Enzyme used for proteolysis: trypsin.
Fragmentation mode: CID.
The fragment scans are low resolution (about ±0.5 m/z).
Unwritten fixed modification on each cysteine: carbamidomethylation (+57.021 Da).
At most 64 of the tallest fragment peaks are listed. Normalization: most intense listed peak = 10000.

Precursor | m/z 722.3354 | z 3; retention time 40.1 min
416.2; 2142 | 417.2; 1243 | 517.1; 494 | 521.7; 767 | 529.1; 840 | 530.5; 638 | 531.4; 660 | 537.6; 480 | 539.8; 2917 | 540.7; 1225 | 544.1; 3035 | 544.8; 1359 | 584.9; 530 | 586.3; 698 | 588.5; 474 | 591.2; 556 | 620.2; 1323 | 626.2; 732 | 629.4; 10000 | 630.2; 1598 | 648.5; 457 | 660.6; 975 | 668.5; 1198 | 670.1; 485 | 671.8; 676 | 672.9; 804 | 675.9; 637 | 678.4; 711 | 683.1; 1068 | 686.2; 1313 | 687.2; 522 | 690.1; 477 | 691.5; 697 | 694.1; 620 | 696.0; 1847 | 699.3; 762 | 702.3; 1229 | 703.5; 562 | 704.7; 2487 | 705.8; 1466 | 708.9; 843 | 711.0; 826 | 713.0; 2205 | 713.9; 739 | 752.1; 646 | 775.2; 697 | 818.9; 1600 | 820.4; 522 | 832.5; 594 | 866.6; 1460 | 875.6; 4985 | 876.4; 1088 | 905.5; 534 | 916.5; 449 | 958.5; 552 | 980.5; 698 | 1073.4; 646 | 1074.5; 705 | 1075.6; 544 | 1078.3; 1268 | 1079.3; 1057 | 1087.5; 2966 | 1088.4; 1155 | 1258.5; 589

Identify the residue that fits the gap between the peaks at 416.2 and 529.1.
Delta = 112.9; match: leucine or isoleucine (L/I) (residue mass 113.1).

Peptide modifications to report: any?
Modifications to report: none.

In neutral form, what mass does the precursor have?
2163.984 Da, found by subtracting 1.00728 from the m/z and multiplying the difference by 3.

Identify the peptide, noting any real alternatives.
RGQCPSTQYPSQDMLPGSR, probability 99%

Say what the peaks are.
416.2 -> y4 | 529.1 -> y5 | 775.2 -> y7 | 1087.5 -> y10 | 544.1 -> y10++ | 832.5 -> y15++ | 686.2 -> b6 | 1078.3 -> b9 | 539.8 -> b9++ | 696.0 -> b12++ | 818.9 -> b14++ | 875.6 -> b15++ | 866.6 -> b15-H2O++ | 687.2 -> b6 isotope | 1079.3 -> b9 isotope | 1088.4 -> y10 isotope

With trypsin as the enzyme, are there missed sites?
The peptide has 1, after R1.

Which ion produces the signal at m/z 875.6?
The identity of the m/z 875.6 peak is b15++: the first 15 residues (RGQCPSTQYPSQDML), charge 2+.